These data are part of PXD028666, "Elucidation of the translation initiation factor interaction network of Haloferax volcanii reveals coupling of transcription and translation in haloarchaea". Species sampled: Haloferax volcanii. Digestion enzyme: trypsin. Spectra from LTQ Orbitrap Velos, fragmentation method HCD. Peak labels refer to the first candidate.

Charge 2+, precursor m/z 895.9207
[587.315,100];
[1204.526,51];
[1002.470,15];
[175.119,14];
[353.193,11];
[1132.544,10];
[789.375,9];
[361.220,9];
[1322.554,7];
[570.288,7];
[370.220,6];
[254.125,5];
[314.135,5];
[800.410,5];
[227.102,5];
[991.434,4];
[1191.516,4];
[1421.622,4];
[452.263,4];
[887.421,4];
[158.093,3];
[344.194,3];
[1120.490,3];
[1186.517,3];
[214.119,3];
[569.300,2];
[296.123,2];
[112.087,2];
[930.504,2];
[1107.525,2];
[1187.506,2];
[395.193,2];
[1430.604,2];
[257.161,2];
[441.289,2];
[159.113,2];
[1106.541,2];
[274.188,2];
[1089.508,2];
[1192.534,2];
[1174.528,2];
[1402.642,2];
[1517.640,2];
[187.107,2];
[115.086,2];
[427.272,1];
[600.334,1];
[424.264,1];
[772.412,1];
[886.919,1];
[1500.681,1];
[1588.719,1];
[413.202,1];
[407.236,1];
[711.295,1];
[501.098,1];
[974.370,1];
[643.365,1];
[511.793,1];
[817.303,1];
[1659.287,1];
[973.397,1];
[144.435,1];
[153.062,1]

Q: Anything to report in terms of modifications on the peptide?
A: No, nothing to report.

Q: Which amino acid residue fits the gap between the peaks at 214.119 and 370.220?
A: Difference 156.101, in line with arginine (R) (residue mass 156.101).

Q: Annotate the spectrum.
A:
ion	m/z
Imm-R-17	112.09
y1-17	158.09
int SV-28	159.11
y1	175.12
int SV	187.11
b2	214.12
int PE	227.10
y2-17	257.16
y2	274.19
int PES-18	296.12
int PES	314.14
y3-17	344.19
b3-17	353.19
y3	361.22
b3	370.22
int PESV	413.20
b4-17	452.26
y5-18	569.30
y5-17	570.29
y5	587.32
b5	600.33
a7	772.41
y7	789.38
b7	800.41
precursor-18^2	886.92
y9	991.43
b9	1002.47
b10	1089.51
b11-18	1186.52
b11-17	1187.51
y11	1191.52
b11	1204.53
y12	1322.55
y13	1421.62

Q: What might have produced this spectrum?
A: VNRVMAESDSDPESVR
ID confidence: 0.99
Other candidates: none found

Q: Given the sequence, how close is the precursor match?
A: Computed m/z 895.9205, giving +0.2 ppm error.

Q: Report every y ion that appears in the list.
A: y1, y2, y3, y5, y7, y9, y11, y12 and y13.

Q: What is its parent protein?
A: NUDIX domain-containing protein (JK351_12485, A0A8T5C3S2), residues 189 to 204; the same sequence is also encoded elsewhere (other genes: 1).

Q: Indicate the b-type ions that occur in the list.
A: b2, b3, b5, b7, b9, b10 and b11.